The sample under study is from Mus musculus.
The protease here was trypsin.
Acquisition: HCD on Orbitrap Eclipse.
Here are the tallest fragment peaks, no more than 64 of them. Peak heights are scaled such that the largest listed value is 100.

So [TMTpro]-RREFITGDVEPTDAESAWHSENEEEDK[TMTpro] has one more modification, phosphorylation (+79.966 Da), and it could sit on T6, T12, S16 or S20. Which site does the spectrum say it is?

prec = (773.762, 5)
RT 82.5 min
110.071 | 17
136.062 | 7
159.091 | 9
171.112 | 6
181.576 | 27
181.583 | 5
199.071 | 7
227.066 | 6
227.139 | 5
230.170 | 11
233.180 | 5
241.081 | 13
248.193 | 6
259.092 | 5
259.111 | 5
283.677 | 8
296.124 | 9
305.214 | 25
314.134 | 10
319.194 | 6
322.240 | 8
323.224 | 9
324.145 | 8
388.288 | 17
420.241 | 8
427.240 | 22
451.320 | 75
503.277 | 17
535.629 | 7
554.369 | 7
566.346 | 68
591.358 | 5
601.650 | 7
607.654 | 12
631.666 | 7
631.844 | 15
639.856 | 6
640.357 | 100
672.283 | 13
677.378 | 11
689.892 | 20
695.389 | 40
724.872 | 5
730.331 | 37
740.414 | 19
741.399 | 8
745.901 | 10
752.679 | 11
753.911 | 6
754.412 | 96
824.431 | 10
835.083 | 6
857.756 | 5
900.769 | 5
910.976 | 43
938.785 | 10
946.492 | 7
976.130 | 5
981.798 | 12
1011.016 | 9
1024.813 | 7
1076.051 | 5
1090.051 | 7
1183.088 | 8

The site that agrees with b17^2+ at 1090.051 and b18^2+ at 1183.088 is S20 and not S16. Checked against b13^3+ at 607.654, b13^2+ at 910.976 and b15^2+ at 1011.016: S20 fits, no fit for T12. Placement on S20 fits b8^2+ at 640.357, b10^2+ at 754.412 and b13^2+ at 910.976; placement on T6 does not. With the modification at S20, the peptide reads [TMTpro]-RREFITGDVEPTDAESAWHS[Phospho]ENEEEDK[TMTpro].

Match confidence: 0.95
Annotated peaks: 110.071 immonium H | 159.091 immonium W | 241.081 int. EE-18 | 259.092 int. EE | 283.677 y2^2+ | 296.124 int. PTD-18 | 305.214 cleaved tag | 314.134 int. PTD | 324.145 int. WH | 427.240 b8^3+ | 451.320 y1 | 503.277 b10^3+ | 535.629 b11^3+ | 566.346 y2 | 607.654 b13^3+ | 631.844 b8-17^2+ | 640.357 b8^2+ | 677.378 y3-18 | 689.892 b9^2+ | 695.389 y3 | 745.901 b10-17^2+ | 754.412 b10^2+ | 824.431 y4 | 910.976 b13^2+ | 946.492 b14^2+ | 1011.016 b15^2+ | 1090.051 b17^2+ | 1183.088 b18^2+